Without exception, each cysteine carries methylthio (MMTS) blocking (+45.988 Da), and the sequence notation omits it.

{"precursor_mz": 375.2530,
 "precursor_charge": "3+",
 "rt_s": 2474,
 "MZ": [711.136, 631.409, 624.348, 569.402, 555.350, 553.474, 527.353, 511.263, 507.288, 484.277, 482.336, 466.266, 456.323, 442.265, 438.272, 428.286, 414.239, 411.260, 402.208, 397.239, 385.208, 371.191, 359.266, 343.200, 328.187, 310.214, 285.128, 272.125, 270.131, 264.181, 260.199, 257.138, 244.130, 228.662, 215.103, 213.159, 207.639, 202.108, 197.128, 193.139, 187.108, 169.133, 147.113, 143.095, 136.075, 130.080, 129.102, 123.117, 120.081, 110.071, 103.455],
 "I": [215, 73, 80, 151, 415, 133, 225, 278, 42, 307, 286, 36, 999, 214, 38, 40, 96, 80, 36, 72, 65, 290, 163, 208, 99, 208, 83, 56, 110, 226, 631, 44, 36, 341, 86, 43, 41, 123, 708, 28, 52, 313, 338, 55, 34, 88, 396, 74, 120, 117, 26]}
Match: VKDVILPVIK
Probability: 0.99
Lower-ranked matches: -
Modified residues: none
Elemental formula: C54H98N12O13
Matched intensity: 49%
Backbone bonds with an ion: 7 of 9
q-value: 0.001
Protein match: Zona pellucida AX (ZPAX, A0A1S6PDB2)
Residues: 369-378
Specificity: one end was not made by the enzyme
Residues whose order the peaks leave open: V1-D3
Peak annotations: y1-H2O = 129.102; y1 = 147.113; y4++ = 228.662; y2 = 260.199; int(LPV) = 310.214; int(DVI) = 328.187; b3 = 343.200; y3 = 359.266; b4 = 442.265; y4 = 456.323; a5 = 527.353; b5 = 555.350; y5 = 569.402

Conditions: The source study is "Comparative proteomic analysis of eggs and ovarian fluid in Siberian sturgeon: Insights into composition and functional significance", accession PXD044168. The material is from Acipenser baerii. The proteins had been digested by trypsin. Instrument: Orbitrap Exploris 480.